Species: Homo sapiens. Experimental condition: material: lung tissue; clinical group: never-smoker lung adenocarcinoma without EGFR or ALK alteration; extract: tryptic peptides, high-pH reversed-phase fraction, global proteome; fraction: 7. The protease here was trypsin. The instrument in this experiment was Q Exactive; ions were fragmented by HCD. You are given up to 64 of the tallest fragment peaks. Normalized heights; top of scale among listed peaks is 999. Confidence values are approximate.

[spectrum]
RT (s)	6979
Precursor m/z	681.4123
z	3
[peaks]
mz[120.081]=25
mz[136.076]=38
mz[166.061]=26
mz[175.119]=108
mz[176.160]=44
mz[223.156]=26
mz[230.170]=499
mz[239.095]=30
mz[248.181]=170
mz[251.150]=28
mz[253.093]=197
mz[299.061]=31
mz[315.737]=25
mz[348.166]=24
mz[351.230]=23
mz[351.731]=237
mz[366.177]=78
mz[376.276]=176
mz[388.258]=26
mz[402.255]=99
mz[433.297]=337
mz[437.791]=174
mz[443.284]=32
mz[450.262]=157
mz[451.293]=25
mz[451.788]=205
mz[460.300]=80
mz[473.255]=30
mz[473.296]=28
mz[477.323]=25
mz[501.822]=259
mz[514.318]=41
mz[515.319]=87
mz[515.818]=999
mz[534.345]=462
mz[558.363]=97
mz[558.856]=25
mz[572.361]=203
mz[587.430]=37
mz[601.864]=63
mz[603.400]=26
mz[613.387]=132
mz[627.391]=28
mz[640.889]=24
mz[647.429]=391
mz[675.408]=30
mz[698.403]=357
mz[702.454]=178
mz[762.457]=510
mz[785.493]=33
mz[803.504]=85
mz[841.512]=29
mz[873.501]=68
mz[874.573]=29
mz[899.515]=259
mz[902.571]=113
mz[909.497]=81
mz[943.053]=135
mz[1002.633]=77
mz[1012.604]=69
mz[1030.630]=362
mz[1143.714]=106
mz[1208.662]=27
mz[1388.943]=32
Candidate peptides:
  [TMT6plex]-K[TMT6plex]DTVQIHDITGK[TMT6plex] [99%]
Modifications: a TMT 6/10/11-plex tag on the N-terminus, a TMT 6/10/11-plex tag on K1 and a TMT 6/10/11-plex tag on K12
Calculated mass: 2041.2140 Da
Precursor mass error: +0.5 ppm
Explained intensity: 75%
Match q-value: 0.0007
Protein's organism: Homo sapiens
Measured neutral mass: 2041.215 Da
Peak assignments: 515.818 = b5^2; 762.457 = y5; 230.170 = cleaved tag; 534.345 = y3; 647.429 = y4; 1030.630 = b5; 698.403 = b8^2; 433.297 = y2; 899.515 = y6; 351.731 = b2^2; 451.788 = b4^2; 572.361 = b6^2; 253.093 = HD internal; 702.454 = b2; 376.276 = y1; 450.262 = y6^2; 902.571 = b4; 1143.714 = b6; 402.255 = b3^2; 803.504 = b3; 366.177 = IHD internal; 1002.633 = a5; 1012.604 = y7; 587.430 = b1; 785.493 = b3-18; 675.408 = prec-18^3; 874.573 = a4; 251.150 = IH internal; 223.156 = IH-28 internal; 640.889 = b7^2